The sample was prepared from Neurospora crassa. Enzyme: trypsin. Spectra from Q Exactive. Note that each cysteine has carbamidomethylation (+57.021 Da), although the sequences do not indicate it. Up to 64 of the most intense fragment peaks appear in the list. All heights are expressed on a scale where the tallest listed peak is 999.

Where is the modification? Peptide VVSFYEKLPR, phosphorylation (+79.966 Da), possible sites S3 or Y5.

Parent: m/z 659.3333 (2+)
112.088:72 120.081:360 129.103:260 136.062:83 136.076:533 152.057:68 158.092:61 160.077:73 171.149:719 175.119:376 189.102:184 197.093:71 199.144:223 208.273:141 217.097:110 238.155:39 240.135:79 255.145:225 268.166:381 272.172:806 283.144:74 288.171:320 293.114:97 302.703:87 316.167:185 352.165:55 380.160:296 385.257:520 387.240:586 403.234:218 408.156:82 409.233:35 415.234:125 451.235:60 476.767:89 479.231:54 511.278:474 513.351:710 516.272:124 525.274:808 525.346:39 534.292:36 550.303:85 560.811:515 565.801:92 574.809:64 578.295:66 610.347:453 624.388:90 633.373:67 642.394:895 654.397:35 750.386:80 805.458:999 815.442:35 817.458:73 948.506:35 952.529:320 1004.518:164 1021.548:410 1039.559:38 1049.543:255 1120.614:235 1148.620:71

The site is S3: VVS[+79.9663]FYEKLPR. y6^2 at 403.234, y6 at 805.458 and y7 at 952.529 will fit S3 but will not fit Y5.

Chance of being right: 99%
Annotation: {"112.088": "immonium R-NH3", "120.081": "immonium F", "136.076": "immonium Y", "158.092": "y1-NH3", "171.149": "a2", "175.119": "y1", "199.144": "b2", "255.145": "y2-NH3", "268.166": "b3-H3PO4", "272.172": "y2", "293.114": "YE internal", "385.257": "y3", "403.234": "y6^2", "415.234": "b4-H3PO4", "476.767": "y7^2", "511.278": "y8-H3PO4^2", "513.351": "y4", "534.292": "YEKL internal", "560.811": "y9-H3PO4^2", "578.295": "b5-H3PO4", "610.347": "prec-H3PO4^2", "624.388": "y5-H2O", "642.394": "y5", "805.458": "y6", "952.529": "y7", "1021.548": "y8-H3PO4", "1120.614": "y9-H3PO4"}